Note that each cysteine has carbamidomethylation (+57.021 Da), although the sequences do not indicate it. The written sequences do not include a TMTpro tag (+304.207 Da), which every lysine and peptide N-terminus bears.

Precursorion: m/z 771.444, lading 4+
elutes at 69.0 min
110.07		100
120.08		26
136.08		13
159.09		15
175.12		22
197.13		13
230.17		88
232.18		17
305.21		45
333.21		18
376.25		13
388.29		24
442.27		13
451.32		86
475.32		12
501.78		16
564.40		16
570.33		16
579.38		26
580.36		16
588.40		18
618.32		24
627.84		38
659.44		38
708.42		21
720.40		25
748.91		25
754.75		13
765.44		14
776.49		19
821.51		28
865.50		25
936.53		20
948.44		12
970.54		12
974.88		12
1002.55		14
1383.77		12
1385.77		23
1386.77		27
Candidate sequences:
* GKTEDDIEFAKDLEQK (confidence 0.99)
Molecular formula: C112[13C]28H228N24[15N]8O43 | Calculated monoisotopic mass: 3081.7340 Da | Explained intensity: 34% | Bond coverage: 8 of 15 | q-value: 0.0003
Annotated peaks:
mz,ion
120.08,F immonium
305.21,intact tag
451.32,y1+
570.33,b5++
579.38,y2+
627.84,b6++
708.42,y3+
748.91,b8++
754.75,b12+++
821.51,y4+
936.53,y5+

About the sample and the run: The sample material stems from Arabidopsis thaliana. Digestion enzyme: trypsin. The fragmentation method was HCD, and the measurements were made on Q Exactive HF.